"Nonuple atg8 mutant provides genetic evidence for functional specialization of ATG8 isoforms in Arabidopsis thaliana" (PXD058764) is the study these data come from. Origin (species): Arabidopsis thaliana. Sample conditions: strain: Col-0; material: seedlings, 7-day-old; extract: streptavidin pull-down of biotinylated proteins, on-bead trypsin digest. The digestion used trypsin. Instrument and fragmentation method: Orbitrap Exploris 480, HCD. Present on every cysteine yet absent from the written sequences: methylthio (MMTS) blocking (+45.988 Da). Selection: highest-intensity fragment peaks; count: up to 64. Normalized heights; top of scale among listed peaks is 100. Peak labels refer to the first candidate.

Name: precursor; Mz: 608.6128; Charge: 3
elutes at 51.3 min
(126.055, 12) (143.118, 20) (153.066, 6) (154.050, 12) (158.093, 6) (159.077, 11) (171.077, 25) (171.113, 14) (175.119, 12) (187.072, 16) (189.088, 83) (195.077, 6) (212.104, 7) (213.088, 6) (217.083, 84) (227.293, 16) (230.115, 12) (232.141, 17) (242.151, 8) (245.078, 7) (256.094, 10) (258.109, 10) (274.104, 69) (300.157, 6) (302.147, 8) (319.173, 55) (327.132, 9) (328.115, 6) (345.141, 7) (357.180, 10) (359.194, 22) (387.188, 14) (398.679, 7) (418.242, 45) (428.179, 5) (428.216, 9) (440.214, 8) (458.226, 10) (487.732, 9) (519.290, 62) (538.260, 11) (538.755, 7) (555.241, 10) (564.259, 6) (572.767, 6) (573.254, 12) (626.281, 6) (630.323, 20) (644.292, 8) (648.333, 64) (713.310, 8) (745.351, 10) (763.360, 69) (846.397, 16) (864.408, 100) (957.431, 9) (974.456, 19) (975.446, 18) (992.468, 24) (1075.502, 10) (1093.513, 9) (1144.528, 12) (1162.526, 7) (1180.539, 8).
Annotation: {"175.119": "y1 +R", "232.141": "y2 +G", "319.173": "y3 +S", "418.242": "y4 +V", "519.290": "y5 +T", "648.333": "y6 +E", "763.360": "y7 +D", "864.408": "y8 +T", "992.468": "y9 +Q", "1093.513": "y10 +T", "1180.539": "y11 +S", "217.083": "b2 +SE", "274.104": "b3 +G", "387.188": "b4 +L", "458.226": "b5 +A", "573.254": "b6 +D", "644.292": "b7 +A", "158.093": "y1-NH3", "302.147": "y3-NH3", "630.323": "y6-H2O", "745.351": "y7-H2O", "846.397": "y8-H2O", "974.456": "y9-H2O", "975.446": "y9-NH3", "487.732": "y9-H2O++", "1075.502": "y10-H2O", "538.260": "y10-H2O++", "256.094": "b3-H2O", "440.214": "b5-H2O", "555.241": "b6-H2O", "626.281": "b7-H2O", "713.310": "b8-H2O", "189.088": "a2", "359.194": "a4", "143.118": "int. GL-CO", "159.077": "int. AS", "171.113": "int. GL", "187.072": "int. EG", "212.104": "int. TQ-H2O", "230.115": "int. TQ", "242.151": "int. GLA", "245.078": "int. DE", "258.109": "int. ADA", "300.157": "int. EGL", "327.132": "int. QTD-H2O", "345.141": "int. QTD", "357.180": "int. GLAD"}
Interpretation: SEGLADASTQTDETVSGR [secure, 99%]
Mods: none
Monoisotopic mass: 1822.8181 Da
Share of listed intensity explained: 87%
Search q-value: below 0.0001
Observed mass: 1822.817 Da